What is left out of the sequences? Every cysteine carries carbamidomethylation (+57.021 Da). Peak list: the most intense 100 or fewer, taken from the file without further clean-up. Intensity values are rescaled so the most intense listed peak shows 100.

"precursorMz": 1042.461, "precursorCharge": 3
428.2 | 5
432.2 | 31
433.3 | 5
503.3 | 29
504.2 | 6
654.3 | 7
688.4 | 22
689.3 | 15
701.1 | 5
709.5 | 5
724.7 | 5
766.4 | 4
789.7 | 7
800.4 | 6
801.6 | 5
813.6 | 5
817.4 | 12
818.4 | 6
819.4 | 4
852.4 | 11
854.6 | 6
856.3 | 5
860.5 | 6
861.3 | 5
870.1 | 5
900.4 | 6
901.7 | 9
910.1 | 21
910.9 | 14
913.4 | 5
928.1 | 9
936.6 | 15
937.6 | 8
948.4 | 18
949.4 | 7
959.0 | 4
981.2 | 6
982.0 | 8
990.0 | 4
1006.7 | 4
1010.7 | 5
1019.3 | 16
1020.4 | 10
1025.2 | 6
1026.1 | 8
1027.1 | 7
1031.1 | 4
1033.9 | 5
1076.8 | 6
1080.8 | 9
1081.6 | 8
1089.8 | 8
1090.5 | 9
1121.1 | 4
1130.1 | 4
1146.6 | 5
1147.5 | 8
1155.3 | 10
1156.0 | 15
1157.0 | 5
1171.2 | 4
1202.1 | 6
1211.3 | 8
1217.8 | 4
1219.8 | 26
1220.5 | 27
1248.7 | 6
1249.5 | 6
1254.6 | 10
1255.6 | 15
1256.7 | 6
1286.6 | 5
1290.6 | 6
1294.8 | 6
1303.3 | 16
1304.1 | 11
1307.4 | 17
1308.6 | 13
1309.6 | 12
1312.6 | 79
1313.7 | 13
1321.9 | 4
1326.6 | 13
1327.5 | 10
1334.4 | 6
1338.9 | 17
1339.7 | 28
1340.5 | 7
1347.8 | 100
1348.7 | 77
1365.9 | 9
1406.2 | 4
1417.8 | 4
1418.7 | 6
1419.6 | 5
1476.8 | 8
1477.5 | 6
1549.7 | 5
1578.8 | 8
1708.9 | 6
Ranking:
1. RAGIQGDDVNEVYMGNVCQAMEGQAPCR (0.99)
Modified residues: only the fixed ones; Elemental formula: C125H201N41O45S4; Matched intensity: 45%; Bonds covered: 11 of 27; Stretches of unproven order: R1-V12, M14-N16, G23-Q24, P26-R28
Fragment matches:
1347.8,b_25^2
1312.6,b_24^2
432.2,y_3
503.3,y_4
1219.8,b_22^2
688.4,y_6
910.1,b_17^2
948.4,y_8
1307.4,y_11
1019.3,y_9
1303.3,b_24-H2O^2
936.6,y_16^2
1308.6,y_11+i
817.4,y_7
1020.4,y_9+i
1254.6,b_12
1155.3,b_21^2
1089.8,b_20^2
1147.5,y_10
949.4,y_8+i
818.4,y_7+i
504.2,y_4+i
860.5,b_16^2
1290.6,y_11-NH3
433.3,y_3+i
990.0,b_18^2
1417.8,b_13

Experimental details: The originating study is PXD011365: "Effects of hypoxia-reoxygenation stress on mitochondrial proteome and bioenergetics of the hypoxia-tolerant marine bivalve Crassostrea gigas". Source organism: Magallana gigas. Sample details: material: gill mitochondria; extract: phosphoprotein-enriched mitochondrial proteins. Peptides were generated by digestion with trypsin. Fragment masses are of low resolution, good to about 0.5 m/z.